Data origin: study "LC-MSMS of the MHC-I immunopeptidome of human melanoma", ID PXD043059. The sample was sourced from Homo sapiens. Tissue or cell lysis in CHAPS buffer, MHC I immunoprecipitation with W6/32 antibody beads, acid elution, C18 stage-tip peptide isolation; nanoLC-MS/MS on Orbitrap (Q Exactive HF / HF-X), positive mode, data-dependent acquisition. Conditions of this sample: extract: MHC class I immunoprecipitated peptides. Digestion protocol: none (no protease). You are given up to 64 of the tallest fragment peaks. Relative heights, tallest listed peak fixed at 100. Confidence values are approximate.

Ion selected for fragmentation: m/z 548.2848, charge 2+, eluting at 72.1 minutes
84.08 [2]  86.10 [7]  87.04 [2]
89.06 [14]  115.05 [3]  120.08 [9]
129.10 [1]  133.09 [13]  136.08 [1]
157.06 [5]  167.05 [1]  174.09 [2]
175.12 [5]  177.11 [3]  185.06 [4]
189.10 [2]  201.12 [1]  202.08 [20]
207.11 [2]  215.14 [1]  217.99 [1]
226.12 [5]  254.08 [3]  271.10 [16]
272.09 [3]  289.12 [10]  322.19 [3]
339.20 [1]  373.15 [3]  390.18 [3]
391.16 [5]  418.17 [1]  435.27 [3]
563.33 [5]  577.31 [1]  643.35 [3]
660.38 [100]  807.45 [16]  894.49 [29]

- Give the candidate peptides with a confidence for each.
  SNSFPQIFR (99%)

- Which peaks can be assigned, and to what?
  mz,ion
86.10,imm. L/I
120.08,imm. F
174.09,a2
175.12,y1
185.06,b2-NH3
202.08,b2
226.12,internal PQ
271.10,b3-H2O
272.09,b3-NH3
289.12,b3
322.19,y2
339.20,internal PQI
418.17,b4-H2O
435.27,y3
563.33,y4
643.35,y5-NH3
660.38,y5
807.45,y6
894.49,y7

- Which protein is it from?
  Tryptophan--tRNA ligase, cytoplasmic (WARS1, P23381), residues 290 to 298.

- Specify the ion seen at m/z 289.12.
  m/z 289.12 is b3: the first 3 residues (SNS), charge 1+.